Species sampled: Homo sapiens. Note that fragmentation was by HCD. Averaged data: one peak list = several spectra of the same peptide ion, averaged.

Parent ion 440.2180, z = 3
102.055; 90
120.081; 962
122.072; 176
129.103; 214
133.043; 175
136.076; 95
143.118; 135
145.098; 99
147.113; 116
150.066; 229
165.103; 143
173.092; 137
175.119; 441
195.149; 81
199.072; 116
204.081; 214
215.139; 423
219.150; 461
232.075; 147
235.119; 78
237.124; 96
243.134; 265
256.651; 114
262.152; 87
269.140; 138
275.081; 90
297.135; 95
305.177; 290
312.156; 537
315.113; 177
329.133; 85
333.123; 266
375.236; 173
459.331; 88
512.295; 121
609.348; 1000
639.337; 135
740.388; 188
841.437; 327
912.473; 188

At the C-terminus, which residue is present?
That is arginine (R).

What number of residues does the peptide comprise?
The peptide is 11 residues long.

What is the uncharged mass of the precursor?
1317.632 Da, from (m/z − 1.00728) × 3.

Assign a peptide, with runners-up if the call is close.
VFC[+57.0215]ATMPHLSR
Posterior probability: 99%

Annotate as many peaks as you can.
175.119 is y(1), 262.152 is y(2), 375.236 is y(3), 512.295 is y(4), 256.651 is y(4)++, 609.348 is y(5), 305.177 is y(5)++, 740.388 is y(6), 841.437 is y(7), 912.473 is y(8), 219.150 is a(2), 145.098 is int AT-CO, 173.092 is int AT, 204.081 is int C[+57.0215]A-CO, 232.075 is int C[+57.0215]A, 235.119 is int PH, 315.113 is int C[+57.0215]AT-H2O, 333.123 is int C[+57.0215]AT, 120.081 is imm F, 133.043 is imm C(cam)